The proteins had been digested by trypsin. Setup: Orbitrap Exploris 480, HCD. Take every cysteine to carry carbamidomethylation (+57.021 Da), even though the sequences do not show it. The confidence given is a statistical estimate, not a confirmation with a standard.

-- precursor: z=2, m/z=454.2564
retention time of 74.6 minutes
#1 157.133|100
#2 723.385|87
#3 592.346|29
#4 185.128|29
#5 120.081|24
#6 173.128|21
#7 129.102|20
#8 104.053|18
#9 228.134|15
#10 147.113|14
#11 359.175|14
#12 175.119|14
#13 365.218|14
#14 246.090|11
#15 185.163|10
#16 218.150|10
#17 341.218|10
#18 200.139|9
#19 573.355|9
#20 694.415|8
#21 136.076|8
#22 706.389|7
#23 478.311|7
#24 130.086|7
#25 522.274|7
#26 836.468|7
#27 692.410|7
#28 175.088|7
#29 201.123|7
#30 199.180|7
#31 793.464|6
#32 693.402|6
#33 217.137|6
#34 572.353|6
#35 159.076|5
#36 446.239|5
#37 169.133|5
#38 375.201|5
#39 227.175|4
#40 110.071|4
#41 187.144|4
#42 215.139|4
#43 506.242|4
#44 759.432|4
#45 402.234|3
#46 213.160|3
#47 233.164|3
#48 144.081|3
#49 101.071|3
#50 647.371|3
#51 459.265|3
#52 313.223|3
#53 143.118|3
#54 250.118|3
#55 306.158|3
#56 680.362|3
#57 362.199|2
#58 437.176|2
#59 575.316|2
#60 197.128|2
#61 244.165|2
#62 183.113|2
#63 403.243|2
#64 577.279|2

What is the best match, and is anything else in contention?
1. ALMNLFAK: 0.99

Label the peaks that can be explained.
- Imm-M, 104.053
- Imm-F, 120.081
- y1-H2O, 129.102
- y1-NH3, 130.086
- y1, 147.113
- a2, 157.133
- b2, 185.128
- y2-H2O, 200.139
- y2-NH3, 201.123
- y2, 218.150
- internal NL, 228.134
- internal MN, 246.090
- internal LMN, 359.175
- y6^2, 362.199
- y3, 365.218
- internal NLF, 375.201
- internal NLFA, 446.239
- internal MNLF, 506.242
- y5-NH3, 575.316
- y5, 592.346
- y6, 723.385
- y7, 836.468

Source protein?
DUF58 domain-containing protein (DW712_12770, A0A139KQL0, Bacteroides intestinalis), residues 280 to 287.

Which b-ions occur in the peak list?
b2.

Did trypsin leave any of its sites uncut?
No.